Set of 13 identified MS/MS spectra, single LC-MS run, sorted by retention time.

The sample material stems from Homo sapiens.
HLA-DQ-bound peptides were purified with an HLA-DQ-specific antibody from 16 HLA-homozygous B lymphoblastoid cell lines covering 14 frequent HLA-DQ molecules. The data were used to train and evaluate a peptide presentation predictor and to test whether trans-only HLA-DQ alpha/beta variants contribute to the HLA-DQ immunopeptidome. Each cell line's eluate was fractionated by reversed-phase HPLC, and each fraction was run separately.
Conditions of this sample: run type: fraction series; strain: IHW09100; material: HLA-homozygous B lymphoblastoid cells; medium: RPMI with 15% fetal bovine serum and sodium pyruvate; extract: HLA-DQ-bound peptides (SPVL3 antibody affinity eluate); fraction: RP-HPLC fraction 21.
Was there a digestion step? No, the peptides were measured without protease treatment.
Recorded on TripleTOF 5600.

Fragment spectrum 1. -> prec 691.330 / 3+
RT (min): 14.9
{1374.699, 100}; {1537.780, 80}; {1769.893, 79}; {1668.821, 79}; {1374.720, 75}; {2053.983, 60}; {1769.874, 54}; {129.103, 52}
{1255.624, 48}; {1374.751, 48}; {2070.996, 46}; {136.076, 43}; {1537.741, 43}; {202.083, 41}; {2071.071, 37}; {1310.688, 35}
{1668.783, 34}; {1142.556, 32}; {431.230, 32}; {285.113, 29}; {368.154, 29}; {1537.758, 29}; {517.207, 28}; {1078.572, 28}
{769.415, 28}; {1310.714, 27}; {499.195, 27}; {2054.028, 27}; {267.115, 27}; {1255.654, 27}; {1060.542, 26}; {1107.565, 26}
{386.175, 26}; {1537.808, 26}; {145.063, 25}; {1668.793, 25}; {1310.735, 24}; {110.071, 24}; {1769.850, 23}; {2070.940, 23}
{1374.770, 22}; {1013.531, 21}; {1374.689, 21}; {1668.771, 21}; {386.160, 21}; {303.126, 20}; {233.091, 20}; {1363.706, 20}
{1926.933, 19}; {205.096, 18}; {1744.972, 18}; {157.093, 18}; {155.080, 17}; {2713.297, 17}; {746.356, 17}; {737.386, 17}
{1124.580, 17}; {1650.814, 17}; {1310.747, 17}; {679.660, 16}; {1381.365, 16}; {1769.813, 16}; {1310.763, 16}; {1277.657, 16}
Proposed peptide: SGGTTMYPGIADRM(ox)QKEIT
Posterior probability: 90%
Matched peaks:
1107.57	y9
1277.66	y11
1374.70	y12
1537.76	y13
769.42	y13++
1668.82	y14
1769.85	y15
145.06	b2
202.08	b3
303.13	b4
1310.71	y12-CH4SO
737.39	y13-CH4SO++
1650.81	y14-H2O
285.11	b4-H2O
386.16	b5-H2O
517.21	b6-H2O
431.23	internal-YPGI
136.08	Y immonium

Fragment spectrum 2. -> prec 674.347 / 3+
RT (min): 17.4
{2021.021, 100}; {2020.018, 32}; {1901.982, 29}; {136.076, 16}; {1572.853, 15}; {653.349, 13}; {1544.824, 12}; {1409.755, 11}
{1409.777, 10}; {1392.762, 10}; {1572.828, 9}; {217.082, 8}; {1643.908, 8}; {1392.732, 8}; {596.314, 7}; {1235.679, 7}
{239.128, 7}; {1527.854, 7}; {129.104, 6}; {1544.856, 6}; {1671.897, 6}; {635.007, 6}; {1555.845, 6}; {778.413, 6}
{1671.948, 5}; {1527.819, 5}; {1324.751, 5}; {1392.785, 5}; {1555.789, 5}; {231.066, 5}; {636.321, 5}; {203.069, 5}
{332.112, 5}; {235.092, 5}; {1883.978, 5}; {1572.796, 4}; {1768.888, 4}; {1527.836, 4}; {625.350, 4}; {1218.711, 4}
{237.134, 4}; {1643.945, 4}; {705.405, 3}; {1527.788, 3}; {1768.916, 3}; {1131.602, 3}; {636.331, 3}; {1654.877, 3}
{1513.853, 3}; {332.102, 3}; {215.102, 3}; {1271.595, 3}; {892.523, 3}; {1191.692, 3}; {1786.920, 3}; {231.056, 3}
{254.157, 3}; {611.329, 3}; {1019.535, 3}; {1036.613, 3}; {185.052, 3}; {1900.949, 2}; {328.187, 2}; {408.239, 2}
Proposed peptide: RPGRGEPRFISVGYVDDT
Posterior probability: 90%
Matched peaks:
235.09	y2
1271.60	y11
636.32	y11++
254.16	b2
653.35	b6
1409.78	b13
705.41	b13++
1572.83	b14
1671.90	b15
1786.92	b16
1901.98	b17
217.08	y2-H2O
332.11	y3-H2O
237.13	b2-NH3
1235.68	b11-H2O
1392.76	b13-NH3
1555.79	b14-NH3
778.41	b14-NH3++
1654.88	b15-NH3
1768.92	b16-H2O
1883.98	b17-H2O
625.35	a6
1544.86	a14
1643.91	a15
2021.02	parent
136.08	Y immonium

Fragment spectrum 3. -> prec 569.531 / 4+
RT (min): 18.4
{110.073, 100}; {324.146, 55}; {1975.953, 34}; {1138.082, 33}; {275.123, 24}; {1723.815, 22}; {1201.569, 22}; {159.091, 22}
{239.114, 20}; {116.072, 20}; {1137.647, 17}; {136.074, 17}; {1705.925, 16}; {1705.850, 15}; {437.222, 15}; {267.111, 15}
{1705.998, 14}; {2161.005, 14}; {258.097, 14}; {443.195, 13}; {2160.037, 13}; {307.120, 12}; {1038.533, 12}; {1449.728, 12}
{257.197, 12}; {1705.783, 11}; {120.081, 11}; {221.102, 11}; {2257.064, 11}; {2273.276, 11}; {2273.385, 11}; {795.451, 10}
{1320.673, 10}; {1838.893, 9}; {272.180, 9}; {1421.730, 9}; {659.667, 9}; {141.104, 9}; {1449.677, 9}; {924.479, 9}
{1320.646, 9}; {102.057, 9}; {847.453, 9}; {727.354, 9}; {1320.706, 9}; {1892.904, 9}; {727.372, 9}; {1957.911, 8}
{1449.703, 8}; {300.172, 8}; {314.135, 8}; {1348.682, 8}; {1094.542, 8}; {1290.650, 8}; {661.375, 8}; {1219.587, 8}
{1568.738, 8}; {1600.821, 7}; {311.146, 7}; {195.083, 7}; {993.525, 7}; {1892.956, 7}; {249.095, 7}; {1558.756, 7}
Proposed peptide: IWHHTFYNELRVAPEEHP
Posterior probability: 90%
Matched peaks:
116.07	y1
1290.65	y11
727.35	y12++
1600.82	y13
1838.89	y15
1975.95	y16
300.17	b2
437.22	b3
2160.04	b17
1957.91	y16-H2O
272.18	a2
102.06	E immonium
110.07	H immonium
120.08	F immonium
136.07	Y immonium
159.09	W immonium

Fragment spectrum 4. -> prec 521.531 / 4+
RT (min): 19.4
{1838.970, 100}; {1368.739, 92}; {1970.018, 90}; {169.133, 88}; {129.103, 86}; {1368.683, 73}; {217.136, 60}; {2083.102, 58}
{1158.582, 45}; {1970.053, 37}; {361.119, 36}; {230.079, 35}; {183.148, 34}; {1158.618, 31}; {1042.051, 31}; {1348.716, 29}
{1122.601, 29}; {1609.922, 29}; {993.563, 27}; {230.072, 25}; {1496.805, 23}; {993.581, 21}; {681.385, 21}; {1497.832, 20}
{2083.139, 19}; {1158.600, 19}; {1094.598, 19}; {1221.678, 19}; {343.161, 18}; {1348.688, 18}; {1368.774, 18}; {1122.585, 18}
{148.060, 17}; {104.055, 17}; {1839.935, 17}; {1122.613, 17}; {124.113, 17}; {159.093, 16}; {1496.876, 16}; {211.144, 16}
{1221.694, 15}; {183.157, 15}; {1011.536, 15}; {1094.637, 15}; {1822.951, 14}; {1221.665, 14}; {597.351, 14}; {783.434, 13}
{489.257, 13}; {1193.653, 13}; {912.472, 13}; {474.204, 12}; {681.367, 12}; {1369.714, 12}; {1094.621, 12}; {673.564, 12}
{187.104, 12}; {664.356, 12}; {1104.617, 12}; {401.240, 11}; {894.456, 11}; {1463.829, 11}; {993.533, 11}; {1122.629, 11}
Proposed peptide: LMNDIKPIWQRPSKEVE
Posterior probability: 90%
Matched peaks:
148.06	y1
1158.58	y9
1368.74	y11
1496.81	y12
1609.92	y13
1838.97	y15
1970.02	y16
474.20	b4
1094.60	b9-NH3
1221.67	b10-H2O
217.14	a2
1042.05	parent++
2083.10	parent
343.16	internal-NDI
361.12	internal-MND
681.39	internal-PIWQR
104.06	M immonium
159.09	W immonium
1497.83	y12 13C

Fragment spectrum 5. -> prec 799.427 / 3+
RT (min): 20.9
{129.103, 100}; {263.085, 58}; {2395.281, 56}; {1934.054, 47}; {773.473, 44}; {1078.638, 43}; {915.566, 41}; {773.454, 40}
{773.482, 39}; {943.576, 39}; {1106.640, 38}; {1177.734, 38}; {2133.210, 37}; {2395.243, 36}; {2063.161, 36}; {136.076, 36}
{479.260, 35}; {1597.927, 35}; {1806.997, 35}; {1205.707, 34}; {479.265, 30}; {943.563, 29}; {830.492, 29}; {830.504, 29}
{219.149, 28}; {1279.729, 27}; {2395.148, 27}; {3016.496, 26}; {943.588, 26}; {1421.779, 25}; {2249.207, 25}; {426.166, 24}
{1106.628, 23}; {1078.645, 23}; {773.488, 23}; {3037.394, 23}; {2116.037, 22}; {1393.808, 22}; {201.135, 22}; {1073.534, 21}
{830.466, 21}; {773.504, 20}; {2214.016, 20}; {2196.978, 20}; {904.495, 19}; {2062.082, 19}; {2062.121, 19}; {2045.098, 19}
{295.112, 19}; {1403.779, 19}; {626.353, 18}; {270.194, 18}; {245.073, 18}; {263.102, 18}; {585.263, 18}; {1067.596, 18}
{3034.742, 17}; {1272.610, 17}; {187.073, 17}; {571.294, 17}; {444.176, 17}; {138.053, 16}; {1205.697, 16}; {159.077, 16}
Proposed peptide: IRKFLDGIYVSEKGTVQQADE
Posterior probability: 99%
Matched peaks:
263.09	y2
270.19	b2
773.47	b6
830.49	b7
943.58	b8
1106.64	b9
1205.71	b10
1421.78	b12
1807.00	b16
2063.16	b18
1067.60	b19++
2249.21	b20
245.07	y2-H2O
444.18	y4-H2O
1272.61	y12-H2O
1403.78	b12-H2O
2045.10	b18-H2O
1078.65	a9
1393.81	a12
136.08	Y immonium

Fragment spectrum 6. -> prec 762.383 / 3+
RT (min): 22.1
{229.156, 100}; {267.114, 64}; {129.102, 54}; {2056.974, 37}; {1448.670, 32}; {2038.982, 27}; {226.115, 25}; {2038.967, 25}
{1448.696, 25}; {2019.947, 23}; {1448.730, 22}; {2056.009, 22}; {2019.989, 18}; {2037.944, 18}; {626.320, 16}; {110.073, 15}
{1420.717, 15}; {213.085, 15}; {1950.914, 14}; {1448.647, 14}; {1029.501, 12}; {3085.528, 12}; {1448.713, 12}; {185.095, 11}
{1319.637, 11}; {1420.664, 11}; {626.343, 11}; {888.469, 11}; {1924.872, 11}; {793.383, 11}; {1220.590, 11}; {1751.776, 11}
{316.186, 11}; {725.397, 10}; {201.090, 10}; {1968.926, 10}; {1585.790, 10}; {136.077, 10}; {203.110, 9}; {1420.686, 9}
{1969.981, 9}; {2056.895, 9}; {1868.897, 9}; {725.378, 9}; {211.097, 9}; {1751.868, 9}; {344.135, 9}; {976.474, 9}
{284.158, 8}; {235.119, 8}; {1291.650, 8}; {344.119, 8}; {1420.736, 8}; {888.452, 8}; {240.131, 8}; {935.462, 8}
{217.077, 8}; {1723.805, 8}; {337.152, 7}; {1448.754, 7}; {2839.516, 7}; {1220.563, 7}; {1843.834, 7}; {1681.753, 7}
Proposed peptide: VPRSGEVYTCQVEHPSVTSPL
Posterior probability: 99%
Matched peaks:
229.16	y2
316.19	y3
626.32	b6
725.40	b7
888.45	b8
1220.56	b11
1319.64	b12
1448.70	b13
1585.79	b14
793.38	b14++
1868.90	b17
1969.98	b18
2056.97	b19
240.13	b5-H2O++
1751.78	b16-H2O
976.47	b18-H2O++
2038.97	b19-H2O
1291.65	a12
1420.69	a13
284.16	internal-PSV
110.07	H immonium
136.08	Y immonium

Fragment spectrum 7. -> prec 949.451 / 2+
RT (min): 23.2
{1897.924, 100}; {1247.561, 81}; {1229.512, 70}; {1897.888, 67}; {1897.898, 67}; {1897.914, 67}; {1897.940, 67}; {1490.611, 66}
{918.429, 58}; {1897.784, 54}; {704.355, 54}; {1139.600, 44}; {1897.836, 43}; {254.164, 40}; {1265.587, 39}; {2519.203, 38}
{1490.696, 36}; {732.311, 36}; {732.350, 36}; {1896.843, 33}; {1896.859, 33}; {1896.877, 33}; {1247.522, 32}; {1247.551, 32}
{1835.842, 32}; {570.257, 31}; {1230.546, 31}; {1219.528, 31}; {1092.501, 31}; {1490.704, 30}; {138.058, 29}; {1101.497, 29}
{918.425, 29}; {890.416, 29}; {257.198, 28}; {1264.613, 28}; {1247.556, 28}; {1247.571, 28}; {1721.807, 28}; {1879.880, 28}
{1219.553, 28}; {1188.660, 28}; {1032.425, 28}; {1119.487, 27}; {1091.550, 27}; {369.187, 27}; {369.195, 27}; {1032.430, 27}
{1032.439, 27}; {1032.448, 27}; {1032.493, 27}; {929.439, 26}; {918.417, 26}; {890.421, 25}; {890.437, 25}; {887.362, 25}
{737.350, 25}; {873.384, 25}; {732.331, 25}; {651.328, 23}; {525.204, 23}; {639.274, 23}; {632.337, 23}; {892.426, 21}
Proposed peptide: RPDAEYWNSQKDFLE
Posterior probability: 99%
Matched peaks:
651.33	y5
254.16	b2
369.19	b3
732.33	b6
918.42	b7
1032.45	b8
1119.49	b9
1247.55	b10
1490.70	b12
1101.50	b9-H2O
1229.51	b10-H2O
1230.55	b10-NH3
737.35	b12-NH3++
890.42	a7
1219.55	a10
1897.89	parent

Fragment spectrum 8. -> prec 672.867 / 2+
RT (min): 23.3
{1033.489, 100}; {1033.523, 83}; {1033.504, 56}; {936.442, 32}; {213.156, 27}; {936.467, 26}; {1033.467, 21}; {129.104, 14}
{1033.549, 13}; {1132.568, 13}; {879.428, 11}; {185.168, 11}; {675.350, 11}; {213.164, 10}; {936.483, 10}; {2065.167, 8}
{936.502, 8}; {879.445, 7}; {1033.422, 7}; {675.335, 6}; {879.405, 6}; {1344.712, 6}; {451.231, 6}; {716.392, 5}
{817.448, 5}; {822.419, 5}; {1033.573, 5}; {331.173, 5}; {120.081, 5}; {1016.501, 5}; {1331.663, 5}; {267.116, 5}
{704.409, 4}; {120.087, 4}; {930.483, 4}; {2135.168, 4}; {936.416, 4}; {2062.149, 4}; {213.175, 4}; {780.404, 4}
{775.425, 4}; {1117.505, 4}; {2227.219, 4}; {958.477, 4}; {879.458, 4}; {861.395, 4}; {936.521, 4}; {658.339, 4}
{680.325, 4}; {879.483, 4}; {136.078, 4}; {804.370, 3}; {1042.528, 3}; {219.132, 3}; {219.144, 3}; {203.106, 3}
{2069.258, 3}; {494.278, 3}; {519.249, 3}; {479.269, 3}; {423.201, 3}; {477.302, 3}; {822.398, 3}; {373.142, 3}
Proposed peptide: VLVPGGFGVRGTEG
Posterior probability: 99%
Matched peaks:
519.25	y5
675.34	y7
822.42	y8
879.43	y9
936.44	y10
1033.50	y11
1132.57	y12
213.16	b2
861.40	y9-H2O
185.17	a2
1344.71	parent
120.08	F immonium

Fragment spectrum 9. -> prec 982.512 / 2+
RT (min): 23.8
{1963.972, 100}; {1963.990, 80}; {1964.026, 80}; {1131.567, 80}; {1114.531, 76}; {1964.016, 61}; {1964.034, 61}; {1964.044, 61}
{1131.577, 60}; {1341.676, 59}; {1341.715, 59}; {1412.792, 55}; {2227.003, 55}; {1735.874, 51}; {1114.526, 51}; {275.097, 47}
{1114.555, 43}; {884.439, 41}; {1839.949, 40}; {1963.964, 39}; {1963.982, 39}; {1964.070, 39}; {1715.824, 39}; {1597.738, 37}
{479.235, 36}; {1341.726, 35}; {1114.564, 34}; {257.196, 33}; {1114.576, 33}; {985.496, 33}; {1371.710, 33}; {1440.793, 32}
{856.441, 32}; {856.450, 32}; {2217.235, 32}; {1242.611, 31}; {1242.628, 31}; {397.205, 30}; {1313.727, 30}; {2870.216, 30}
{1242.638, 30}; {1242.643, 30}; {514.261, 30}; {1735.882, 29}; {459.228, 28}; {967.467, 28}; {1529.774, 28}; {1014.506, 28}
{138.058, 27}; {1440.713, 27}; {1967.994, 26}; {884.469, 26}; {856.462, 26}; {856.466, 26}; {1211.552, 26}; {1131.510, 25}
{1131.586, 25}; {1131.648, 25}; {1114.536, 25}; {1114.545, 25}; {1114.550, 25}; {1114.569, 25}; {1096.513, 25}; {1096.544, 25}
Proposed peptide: LDEREAGITEKVVFEQT
Posterior probability: 90%
Matched peaks:
1735.88	y15
514.26	b4
884.44	b8
985.50	b9
1114.54	b10
1242.63	b11
1341.72	b12
1096.51	b10-H2O
856.45	a8
1963.99	parent

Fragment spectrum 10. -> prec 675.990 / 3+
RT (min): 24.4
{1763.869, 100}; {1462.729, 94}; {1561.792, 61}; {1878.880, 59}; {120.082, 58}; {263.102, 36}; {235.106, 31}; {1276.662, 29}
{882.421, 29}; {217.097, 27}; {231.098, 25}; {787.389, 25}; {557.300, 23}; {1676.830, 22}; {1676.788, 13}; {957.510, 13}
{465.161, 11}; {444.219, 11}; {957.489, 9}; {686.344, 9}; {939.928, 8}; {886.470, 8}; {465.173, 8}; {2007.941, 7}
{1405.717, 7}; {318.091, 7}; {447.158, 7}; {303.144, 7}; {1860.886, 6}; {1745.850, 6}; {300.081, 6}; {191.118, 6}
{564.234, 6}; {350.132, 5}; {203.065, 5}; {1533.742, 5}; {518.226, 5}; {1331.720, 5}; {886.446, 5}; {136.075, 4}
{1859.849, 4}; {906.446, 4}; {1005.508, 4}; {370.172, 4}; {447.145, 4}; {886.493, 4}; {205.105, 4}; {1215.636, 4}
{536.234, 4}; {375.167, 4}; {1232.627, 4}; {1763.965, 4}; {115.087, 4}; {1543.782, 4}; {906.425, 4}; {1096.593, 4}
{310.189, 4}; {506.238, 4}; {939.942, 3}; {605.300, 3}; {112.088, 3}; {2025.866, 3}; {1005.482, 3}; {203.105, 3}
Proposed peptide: FDSDVGEYRAVTELGRPD
Posterior probability: 99%
Matched peaks:
231.10	y2
444.22	y4
557.30	y5
686.34	y6
787.39	y7
886.47	y8
957.51	y9
1276.66	y11
1405.72	y12
1462.73	y13
1561.79	y14
1676.83	y15
1763.87	y16
882.42	y16++
1878.88	y17
939.94	y17++
263.10	b2
350.13	b3
465.16	b4
564.23	b5
370.17	y3-NH3
1096.59	y10-NH3
1543.78	y14-H2O
1745.85	y16-H2O
1860.89	y17-H2O
447.15	b4-H2O
235.11	a2
536.23	a5
203.07	internal-DS
300.08	internal-DSD-H2O
318.09	internal-DSD
506.24	internal-GEYR
112.09	R-NH3 immonium
120.08	F immonium
136.08	Y immonium

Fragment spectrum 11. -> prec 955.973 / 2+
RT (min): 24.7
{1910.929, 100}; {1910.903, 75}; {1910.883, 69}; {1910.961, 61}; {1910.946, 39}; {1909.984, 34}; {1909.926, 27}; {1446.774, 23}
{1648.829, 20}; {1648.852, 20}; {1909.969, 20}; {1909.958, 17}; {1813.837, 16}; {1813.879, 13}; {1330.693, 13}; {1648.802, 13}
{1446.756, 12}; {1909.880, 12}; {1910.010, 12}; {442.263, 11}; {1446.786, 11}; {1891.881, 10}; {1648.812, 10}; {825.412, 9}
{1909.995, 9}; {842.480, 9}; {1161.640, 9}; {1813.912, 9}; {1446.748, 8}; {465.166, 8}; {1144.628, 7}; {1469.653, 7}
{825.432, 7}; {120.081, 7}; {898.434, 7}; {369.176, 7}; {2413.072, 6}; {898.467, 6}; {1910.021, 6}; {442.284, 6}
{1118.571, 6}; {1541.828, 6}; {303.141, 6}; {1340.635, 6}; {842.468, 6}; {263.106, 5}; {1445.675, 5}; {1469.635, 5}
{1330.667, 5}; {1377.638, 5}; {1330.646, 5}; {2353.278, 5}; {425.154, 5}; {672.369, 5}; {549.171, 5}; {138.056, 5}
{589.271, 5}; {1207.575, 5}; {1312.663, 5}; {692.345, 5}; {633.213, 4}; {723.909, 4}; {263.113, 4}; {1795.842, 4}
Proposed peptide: FDSDVGEYRAVTELGRP
Posterior probability: 99%
Matched peaks:
442.28	y4
672.37	y6
842.47	y8
1161.64	y10
1446.77	y13
723.91	y13++
1648.83	y15
263.11	b2
465.17	b4
1340.64	b12
1469.65	b13
1795.84	b16
898.43	b16++
825.43	y8-NH3
1144.63	y10-NH3
1330.67	y12-NH3
1910.93	parent
120.08	F immonium

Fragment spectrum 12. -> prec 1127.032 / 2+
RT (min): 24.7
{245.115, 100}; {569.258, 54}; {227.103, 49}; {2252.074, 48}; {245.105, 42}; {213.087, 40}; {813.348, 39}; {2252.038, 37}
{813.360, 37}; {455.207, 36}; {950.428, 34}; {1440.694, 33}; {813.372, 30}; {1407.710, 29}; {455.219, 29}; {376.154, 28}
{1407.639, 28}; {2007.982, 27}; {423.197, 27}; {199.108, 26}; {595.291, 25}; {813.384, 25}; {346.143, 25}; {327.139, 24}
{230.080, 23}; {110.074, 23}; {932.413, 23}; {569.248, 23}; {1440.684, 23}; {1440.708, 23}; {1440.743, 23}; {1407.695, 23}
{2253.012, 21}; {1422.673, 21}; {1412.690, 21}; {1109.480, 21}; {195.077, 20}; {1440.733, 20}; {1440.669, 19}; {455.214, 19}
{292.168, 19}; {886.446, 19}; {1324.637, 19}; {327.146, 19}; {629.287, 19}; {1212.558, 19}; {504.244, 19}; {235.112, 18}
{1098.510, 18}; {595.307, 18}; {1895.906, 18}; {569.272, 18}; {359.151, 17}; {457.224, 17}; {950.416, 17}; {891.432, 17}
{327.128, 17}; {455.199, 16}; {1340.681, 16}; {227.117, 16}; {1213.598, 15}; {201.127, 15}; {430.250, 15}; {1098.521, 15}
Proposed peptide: IDNPDYKGTWIHPEIDNPE
Posterior probability: 90%
Matched peaks:
245.12	y2
359.15	y3
813.36	y7
950.42	y8
1407.64	y12
1440.69	b12
227.10	y2-H2O
569.26	y5-H2O
932.41	y8-H2O
423.20	b4-NH3
1422.67	b12-H2O
201.13	a2
1412.69	a12
2253.01	parent
327.13	internal-DNP
376.15	internal-PDY
455.21	internal-PEID
504.24	internal-PDYK
110.07	H immonium

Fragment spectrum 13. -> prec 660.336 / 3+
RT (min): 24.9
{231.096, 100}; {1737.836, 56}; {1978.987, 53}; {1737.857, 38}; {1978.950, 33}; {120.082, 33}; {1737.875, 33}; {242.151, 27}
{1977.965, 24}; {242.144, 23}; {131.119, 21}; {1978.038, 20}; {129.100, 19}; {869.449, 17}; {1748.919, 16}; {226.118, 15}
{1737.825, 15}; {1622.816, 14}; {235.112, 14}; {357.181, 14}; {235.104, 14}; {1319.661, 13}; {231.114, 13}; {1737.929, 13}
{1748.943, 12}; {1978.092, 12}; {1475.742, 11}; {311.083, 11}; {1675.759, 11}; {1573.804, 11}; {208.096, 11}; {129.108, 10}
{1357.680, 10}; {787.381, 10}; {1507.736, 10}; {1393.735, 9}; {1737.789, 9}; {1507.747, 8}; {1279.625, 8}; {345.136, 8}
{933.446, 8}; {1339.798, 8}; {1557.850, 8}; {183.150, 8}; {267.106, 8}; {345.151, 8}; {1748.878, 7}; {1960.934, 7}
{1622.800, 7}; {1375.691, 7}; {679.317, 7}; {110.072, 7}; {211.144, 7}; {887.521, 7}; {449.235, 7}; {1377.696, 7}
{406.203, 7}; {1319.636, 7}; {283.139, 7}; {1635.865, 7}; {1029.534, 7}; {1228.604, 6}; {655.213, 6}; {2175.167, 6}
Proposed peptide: LQDFFNGKELNKSINPD
Posterior probability: 99%
Matched peaks:
231.10	y2
345.14	y3
787.38	y7
1029.53	y9
1475.74	y13
1622.82	y14
1737.84	y15
869.45	y15++
933.45	y16++
242.15	b2
357.18	b3
1748.88	b15
1978.99	parent
120.08	F immonium